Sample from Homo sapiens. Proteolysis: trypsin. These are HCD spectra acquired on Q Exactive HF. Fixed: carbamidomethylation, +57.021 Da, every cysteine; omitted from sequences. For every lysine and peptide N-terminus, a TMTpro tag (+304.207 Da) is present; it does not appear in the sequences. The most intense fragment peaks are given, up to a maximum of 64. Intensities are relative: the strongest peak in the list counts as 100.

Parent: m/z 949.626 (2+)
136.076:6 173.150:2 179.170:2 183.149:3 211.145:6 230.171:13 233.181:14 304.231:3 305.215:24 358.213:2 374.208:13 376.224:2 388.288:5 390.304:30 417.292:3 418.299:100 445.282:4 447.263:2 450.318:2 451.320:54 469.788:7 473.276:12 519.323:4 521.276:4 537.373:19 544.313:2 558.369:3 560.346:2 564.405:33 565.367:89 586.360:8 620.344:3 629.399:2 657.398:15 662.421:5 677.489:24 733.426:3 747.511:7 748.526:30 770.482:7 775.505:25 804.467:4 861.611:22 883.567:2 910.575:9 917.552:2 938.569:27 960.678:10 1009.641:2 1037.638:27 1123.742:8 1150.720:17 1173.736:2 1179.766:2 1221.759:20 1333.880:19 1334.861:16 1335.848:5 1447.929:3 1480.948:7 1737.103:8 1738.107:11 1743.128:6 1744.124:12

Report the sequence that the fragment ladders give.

Precursor m/z 949.626 at 2+ works out to 1897.237 Da neutral mass.

y series, reading in from the C-terminus, initial value water plus a proton (19.018):
y1 451.320: +432.302 = K(+304.21)
y2 564.405: +113.085 = L/I
y3 677.489: +113.084 = L/I
y4 748.526: +71.037 = A
y5 861.611: +113.085 = L/I
y6 960.678: +99.067 = V
y7 1123.742: +163.064 = Y
y9 1333.880: +210.138 = a mass that would fit L/I + P
y10 1480.948: +147.068 = F
From the final y ion to the full peptide (MH+): 417.30 = L/I with the terminal +304.21

b fragments, read from the N-terminus, starting with one proton (1.007):
b1 418.299: +417.292 = L/I with the terminal +304.21
b2 565.367: +147.068 = F
b3 662.421: +97.054 = P
b4 775.505: +113.084 = L/I
b5 938.569: +163.064 = Y
b6 1037.638: +99.069 = V
b7 1150.720: +113.082 = L/I
b8 1221.759: +71.039 = A
b10 1447.929: +226.170 = tentatively L/I + L/I
MH+ - H2O - last b ion: 432.31 = K(+304.21)

The peptide matched here is LFPLYVLALLK; its mass is calculated as 1897.230 Da. The steps do not tell L from I, so the letters chosen there are not shown by the ladders.

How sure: high
Identified fragments:
136.08 immonium Y
183.15 PL-CO internal
211.15 PL internal
305.22 cleaved tag
358.21 FPL internal
374.21 PLY internal
376.22 LYV internal
390.30 a(1)
418.30 b(1)
447.26 YVLA internal
451.32 y(1)
473.28 PLYV internal
521.28 FPLY internal
537.37 a(2)
564.41 y(2)
565.37 b(2)
586.36 PLYVL internal
657.40 PLYVLA internal
662.42 b(3)
677.49 y(3)
747.51 a(4)
748.53 y(4)
775.51 b(4)
861.61 y(5)
910.58 a(5)
938.57 b(5)
960.68 y(6)
1009.64 a(6)
1037.64 b(6)
1123.74 y(7)
1150.72 b(7)
1221.76 b(8)
1333.88 y(9)
1447.93 b(10)
1480.95 y(10)